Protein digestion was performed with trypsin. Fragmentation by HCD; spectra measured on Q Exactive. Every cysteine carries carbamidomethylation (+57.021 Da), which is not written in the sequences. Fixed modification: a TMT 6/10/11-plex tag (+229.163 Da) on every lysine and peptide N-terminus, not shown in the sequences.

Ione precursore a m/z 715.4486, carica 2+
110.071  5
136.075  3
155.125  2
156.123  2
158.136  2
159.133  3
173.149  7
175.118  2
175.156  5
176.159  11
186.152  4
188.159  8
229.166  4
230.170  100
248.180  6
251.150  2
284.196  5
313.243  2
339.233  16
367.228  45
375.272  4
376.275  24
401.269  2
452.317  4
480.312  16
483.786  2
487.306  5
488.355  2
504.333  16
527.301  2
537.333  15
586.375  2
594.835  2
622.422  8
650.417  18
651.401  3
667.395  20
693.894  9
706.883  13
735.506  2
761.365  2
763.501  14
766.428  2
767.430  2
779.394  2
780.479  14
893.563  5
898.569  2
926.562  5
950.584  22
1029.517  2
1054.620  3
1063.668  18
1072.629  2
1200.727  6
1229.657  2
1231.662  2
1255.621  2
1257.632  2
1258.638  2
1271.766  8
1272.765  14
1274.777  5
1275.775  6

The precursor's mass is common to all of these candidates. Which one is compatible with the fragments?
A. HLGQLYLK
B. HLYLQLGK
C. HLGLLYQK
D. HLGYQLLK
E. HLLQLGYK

C, HLGLLYQK.

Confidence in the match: 99%
Fragment annotation: imm H (110.071) | imm Y (136.075) | tag ion (230.170) | LGL internal (284.196) | a1 (339.233) | b1 (367.228) | y1 (376.275) | a2 (452.317) | b2 (480.312) | y2-NH3 (487.306) | y2 (504.333) | b3 (537.333) | a4 (622.422) | b4 (650.417) | y3 (667.395) | a5 (735.506) | b5 (763.501) | y4 (780.479) | y5 (893.563) | a6 (898.569) | b6 (926.562) | y6 (950.584) | b7 (1054.620) | y7 (1063.668)